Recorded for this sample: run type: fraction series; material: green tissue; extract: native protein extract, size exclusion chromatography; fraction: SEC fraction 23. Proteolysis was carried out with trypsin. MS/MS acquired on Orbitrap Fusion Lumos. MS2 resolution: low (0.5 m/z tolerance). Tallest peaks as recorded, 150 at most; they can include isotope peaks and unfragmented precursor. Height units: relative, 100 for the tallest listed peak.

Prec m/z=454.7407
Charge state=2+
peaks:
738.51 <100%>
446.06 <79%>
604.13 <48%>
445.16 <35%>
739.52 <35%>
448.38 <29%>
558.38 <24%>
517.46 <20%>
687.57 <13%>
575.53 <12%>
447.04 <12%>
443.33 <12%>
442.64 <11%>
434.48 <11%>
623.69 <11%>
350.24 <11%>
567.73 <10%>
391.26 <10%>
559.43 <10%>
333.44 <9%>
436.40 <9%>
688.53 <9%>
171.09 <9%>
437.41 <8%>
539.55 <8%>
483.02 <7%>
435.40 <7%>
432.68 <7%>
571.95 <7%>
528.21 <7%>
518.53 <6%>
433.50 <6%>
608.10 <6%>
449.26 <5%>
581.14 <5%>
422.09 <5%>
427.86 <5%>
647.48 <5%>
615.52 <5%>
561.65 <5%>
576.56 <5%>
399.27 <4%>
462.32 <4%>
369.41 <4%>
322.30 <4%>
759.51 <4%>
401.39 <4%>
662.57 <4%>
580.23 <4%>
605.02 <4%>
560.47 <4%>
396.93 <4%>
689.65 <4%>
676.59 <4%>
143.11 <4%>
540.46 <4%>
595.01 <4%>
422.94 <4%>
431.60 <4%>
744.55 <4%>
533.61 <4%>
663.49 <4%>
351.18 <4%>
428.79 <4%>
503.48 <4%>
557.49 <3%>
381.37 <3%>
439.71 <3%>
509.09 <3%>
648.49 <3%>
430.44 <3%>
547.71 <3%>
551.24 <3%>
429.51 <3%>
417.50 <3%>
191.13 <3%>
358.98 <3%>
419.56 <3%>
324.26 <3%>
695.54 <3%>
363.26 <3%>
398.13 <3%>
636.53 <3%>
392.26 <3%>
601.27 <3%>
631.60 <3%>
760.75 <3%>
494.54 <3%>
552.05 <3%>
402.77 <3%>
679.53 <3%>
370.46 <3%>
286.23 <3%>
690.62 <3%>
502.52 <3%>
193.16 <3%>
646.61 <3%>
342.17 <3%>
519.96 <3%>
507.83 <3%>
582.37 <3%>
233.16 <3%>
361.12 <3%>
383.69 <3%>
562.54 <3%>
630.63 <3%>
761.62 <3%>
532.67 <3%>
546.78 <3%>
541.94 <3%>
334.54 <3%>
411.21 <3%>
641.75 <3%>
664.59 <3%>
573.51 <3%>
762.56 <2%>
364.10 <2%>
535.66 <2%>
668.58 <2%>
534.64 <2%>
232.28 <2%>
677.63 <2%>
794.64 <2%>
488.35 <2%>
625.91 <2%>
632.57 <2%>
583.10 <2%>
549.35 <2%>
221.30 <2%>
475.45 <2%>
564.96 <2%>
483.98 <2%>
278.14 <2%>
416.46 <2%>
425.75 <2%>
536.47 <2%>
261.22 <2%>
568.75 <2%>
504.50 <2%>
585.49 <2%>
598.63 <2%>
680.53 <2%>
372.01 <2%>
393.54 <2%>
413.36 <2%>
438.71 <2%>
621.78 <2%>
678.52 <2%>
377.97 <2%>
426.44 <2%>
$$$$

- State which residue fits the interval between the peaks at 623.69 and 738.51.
  gap=114.82; residue=aspartate (D); residue mass=115.03

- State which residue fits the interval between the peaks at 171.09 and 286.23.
  A residue mass of 115.03, that of aspartate (D), matches the observed gap of 115.14.

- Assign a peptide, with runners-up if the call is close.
  * AVDELSFK: confident

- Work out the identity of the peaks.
  171.09  b2+
286.23  b3+
381.37  y3+
446.06  prec-H2O++
623.69  y5+
738.51  y6+
739.52  y6+ 13C

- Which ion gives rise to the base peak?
  The peak at m/z 738.51 is the ion y6+, which here means the last 6 residues (DELSFK), charge 1+.